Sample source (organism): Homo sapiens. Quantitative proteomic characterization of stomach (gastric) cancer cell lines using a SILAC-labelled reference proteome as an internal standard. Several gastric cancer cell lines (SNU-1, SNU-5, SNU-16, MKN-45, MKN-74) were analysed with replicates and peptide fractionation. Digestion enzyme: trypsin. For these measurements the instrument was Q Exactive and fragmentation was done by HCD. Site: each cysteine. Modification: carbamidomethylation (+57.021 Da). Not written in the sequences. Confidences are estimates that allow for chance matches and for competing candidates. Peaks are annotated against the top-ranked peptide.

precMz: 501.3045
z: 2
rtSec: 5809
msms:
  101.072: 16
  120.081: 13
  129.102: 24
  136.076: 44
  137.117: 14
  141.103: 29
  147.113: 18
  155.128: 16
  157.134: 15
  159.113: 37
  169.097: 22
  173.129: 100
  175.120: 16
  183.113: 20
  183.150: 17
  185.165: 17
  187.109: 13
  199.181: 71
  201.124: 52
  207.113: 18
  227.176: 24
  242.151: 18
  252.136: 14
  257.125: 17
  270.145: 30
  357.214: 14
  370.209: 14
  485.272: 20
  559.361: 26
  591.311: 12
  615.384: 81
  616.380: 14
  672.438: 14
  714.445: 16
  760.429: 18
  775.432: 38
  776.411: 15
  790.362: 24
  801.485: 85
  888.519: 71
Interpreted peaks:
mz,ion
147.113,y1
591.311,y6
775.432,y8
888.519,y9
227.176,b2
129.102,y1-H2O
199.181,a2
357.214,ALTA internal
ID: LIALTASANK (confidence 0.90)
Mods: none | Molecular formula: C44H80N12O14 | Monoisotopic mass: 1000.5917 Da | Share of listed intensity explained: 24% | Species: Homo sapiens | Precursor neutral mass: 1000.594 Da